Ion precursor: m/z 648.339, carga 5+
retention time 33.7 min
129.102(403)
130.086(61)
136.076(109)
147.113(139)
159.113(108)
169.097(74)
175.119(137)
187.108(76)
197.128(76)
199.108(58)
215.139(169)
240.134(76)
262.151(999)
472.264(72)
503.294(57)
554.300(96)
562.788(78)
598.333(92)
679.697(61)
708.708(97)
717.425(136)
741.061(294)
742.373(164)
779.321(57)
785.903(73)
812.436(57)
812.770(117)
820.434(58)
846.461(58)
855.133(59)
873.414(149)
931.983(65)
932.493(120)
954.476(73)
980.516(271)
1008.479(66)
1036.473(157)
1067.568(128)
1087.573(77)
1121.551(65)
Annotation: 175.119 (y1 +R), 262.151 (y2 +S), 820.434 (y15++), 679.697 (y19+++), 708.708 (y20+++ +S), 741.061 (y21+++ +P), 812.436 (y23+++ +TL), 855.133 (y24+++ +K), 187.108 (b2 +VS), 169.097 (b2-H2O), 159.113 (a2), 812.770 (y23+++ 13C)
Proposed peptide: VSEETEKTLPSGSPRPGQLERPTSLALDSR
Probability: 0.90
Modifications: none | Calculated monoisotopic mass: 3236.6637 Da | Organism: Homo sapiens

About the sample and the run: Origin (species): Homo sapiens. Digestion was done with trypsin. Fragmented using HCD.